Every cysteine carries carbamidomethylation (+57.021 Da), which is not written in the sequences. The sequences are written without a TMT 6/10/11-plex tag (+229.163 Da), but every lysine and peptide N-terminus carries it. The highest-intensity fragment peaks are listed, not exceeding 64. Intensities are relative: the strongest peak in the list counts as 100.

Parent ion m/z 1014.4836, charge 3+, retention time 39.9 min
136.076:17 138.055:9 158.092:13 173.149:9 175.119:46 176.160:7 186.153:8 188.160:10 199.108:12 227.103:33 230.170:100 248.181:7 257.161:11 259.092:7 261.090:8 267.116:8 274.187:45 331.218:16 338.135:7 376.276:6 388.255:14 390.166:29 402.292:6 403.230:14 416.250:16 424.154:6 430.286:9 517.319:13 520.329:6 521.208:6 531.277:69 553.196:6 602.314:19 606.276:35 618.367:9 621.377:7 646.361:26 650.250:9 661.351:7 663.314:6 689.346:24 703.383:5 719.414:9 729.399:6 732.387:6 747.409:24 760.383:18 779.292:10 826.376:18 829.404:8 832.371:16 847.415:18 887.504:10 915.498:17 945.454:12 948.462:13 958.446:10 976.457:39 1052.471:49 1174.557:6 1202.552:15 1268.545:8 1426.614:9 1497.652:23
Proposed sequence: CTDPELVSPDSGCETTLEEATGSK (prob. 90%)
Calculated monoisotopic mass: 3040.4259 Da; Bond coverage: 6 of 23; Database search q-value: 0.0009; Precursor neutral mass: 3040.429 Da; Residues the ladder does not order: C1-D3, P4-E5, V7-A20, G22-S23
Explained peaks:
y1+ 376.276
y3+ 520.329
y4+ 621.377
b3+ 606.276
b5+ 832.371
b6+ 945.454
y11-NH3++ 689.346
tag ion 230.170
Likely interfering peptide: WDASASEPEYMEEVR (2+), giving y1+ 175.119, y2+ 274.187, y3+ 403.230, b2+ 531.277, b3+ 602.314, y5+ 663.314, b5+ 760.383, y6+ 826.376, b6+ 847.415, b7+ 976.457, y8+ 1052.471, b9+ 1202.552, y10+ 1268.545, y12+ 1426.614, y13+ 1497.652

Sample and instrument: In terms of species, the sample is from Rattus norvegicus. Sample details: material: whole brain. For digestion, trypsin was used. MS/MS on Orbitrap Fusion, fragmentation by HCD.